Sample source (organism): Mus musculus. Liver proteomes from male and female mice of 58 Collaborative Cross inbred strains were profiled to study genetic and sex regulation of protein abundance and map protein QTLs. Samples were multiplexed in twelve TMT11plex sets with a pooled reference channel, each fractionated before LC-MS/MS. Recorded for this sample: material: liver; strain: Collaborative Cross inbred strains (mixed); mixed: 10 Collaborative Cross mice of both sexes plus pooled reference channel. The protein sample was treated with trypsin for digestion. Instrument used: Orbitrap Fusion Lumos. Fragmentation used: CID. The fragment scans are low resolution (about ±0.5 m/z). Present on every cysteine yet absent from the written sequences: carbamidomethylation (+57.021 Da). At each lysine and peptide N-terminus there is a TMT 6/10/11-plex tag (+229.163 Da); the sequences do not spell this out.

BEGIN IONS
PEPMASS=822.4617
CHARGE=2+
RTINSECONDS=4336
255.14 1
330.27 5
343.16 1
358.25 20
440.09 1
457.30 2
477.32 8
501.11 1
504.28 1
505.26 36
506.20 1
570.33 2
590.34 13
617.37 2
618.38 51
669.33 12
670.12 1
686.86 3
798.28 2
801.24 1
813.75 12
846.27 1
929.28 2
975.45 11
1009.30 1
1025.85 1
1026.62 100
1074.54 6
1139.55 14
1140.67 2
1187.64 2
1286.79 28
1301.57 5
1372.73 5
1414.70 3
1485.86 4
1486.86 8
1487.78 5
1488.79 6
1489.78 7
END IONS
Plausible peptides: {"QFIPMEVINAPR": "99%"}
PTMs: only the fixed ones; Molecular formula: C72[13C]4H123N18[15N]O19S; Theoretical neutral mass: 1642.9068 Da; Precursor mass error: +1.3 ppm; Share of listed intensity explained: 87%; Bonds covered: 8 of 11; Peptide ends: one end was not made by the enzyme
Fragment assignments:
1026.62  y9
618.38  b3
505.26  b2
1286.79  y11
358.25  b1
1139.55  y10
590.34  a3
669.33  y6
813.75  precursor-H2O 2+
975.45  b6
477.32  a2
1074.54  b7
1372.73  b10
1301.57  b9
330.27  a1
570.33  y5
1187.64  b8
457.30  y4
1140.67  y10 13C
255.14  y2-NH3
506.20  b2 13C
343.16  y3